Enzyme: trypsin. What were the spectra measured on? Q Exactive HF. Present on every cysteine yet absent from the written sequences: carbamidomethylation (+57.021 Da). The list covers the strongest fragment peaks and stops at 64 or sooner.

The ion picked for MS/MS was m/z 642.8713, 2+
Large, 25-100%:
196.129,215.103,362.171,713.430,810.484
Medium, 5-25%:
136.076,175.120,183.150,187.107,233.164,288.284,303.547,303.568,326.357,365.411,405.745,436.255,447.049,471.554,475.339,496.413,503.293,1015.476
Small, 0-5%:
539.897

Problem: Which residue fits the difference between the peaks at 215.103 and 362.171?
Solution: The step is 147.068; phenylalanine (F) has residue mass 147.068 and matches it.

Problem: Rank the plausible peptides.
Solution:
1) VDFLPPIGAISR (99%)

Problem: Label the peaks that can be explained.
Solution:
175.120	y1
503.293	y5
713.430	y7
810.484	y8
405.745	y8 2+
215.103	b2
362.171	b3
187.107	a2
436.255	PPIGA internal

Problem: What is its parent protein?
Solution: alpha-1,2-Mannosidase (MAN1A1, F6RGT4), residues 263 to 274.

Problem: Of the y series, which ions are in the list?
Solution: y1, y5, y7 and y8.